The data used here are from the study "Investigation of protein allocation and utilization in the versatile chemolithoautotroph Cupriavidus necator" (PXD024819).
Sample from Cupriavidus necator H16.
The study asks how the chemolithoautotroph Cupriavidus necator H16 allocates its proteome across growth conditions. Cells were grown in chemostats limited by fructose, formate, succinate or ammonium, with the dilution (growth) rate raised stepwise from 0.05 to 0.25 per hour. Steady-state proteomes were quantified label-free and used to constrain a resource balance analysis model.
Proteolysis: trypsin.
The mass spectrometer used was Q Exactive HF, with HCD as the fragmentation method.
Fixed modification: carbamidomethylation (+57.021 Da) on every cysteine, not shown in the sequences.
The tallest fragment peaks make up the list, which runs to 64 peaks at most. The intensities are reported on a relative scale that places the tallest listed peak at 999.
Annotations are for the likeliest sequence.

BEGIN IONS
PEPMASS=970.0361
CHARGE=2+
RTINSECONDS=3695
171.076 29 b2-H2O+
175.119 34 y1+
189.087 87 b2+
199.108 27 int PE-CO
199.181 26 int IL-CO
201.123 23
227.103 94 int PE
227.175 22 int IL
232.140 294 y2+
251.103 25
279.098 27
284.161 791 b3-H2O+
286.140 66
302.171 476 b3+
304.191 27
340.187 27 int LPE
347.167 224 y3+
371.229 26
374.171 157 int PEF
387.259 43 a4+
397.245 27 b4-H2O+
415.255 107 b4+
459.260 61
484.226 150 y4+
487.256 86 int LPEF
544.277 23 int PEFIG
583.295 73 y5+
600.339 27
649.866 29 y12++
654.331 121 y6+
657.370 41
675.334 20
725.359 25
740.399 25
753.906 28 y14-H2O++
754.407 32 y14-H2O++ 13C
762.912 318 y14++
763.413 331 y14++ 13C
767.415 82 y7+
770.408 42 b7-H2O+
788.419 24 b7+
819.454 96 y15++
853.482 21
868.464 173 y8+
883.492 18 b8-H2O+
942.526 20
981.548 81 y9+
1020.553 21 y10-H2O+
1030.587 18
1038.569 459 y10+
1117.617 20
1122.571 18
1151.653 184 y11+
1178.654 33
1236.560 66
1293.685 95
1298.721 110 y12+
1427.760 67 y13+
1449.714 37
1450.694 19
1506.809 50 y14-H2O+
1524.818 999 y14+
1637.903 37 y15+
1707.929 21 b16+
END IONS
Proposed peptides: {"STILPEFIGLTIAVHN[+0.9840]GR": "99%"}
PTMs: deamidation on N16
Theoretical neutral mass: 1938.0575 Da
Matched intensity: 89%
Measured neutral mass: 1938.058 Da
Residues the ladder does not order: S1-T2